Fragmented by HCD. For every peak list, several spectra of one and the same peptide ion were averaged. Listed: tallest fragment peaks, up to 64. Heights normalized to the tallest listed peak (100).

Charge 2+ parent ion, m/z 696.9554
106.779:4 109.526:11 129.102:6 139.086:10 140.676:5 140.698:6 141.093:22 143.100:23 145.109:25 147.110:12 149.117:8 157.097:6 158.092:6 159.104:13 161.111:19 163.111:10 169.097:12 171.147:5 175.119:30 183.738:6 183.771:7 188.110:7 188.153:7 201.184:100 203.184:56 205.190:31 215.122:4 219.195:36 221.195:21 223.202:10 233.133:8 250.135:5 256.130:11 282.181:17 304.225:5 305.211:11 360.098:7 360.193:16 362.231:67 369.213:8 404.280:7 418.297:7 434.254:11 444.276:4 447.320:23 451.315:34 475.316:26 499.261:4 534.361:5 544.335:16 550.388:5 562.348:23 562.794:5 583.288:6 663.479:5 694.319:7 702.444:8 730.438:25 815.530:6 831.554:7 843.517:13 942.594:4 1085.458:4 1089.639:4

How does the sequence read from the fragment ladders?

Taking the precursor at m/z 696.9554 with its charge of 2+, we get a neutral mass of 1391.896 Da.

y-ion series, C-terminus onward, starting at 19.018 (water plus a proton):
y1 451.315: +432.297 = K(+304.21)
y2 550.388: +99.073 = V
y3 663.479: +113.091 = L/I
y5 831.554: +168.075 = a gap that fits A + P (order open)
Remainder from the last y ion to MH+: 561.35 = a gap that fits R + T, after taking off the terminal +304.21 (order open)

b ladder (N-terminus first), start = proton (1.007):
b1 362.231: +361.224 = G with the terminal +304.21
b2 475.316: +113.085 = L/I
b3 562.348: +87.032 = S
b5 730.438: +168.090 = a gap that fits A + P (order open)
b6 843.517: +113.079 = L/I
b7 942.594: +99.077 = V
Final b -> MH+ less water: 432.30 = K(+304.21)

Partial sequence: [+304.2054]-GLS<168.090>LVK[+304.2054]. Read L as L or I.

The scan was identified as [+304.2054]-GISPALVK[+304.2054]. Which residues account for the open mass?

The gap of 168.090 is PA, calculated 168.090.
Whole peptide: calculated 1391.896 Da, measured 1391.896.

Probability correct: 99%
Peak labels: internal SPA 256.13, internal PAL 282.18, intact tag 305.21, b1 362.23, internal ISPA 369.21, a2 447.32, y1 451.32, b2 475.32, a3 534.36, b3-H2O 544.34, y2 550.39, b3 562.35, y3 663.48, a5 702.44, b5 730.44, a6 815.53, y5 831.55, b6 843.52, b7 942.59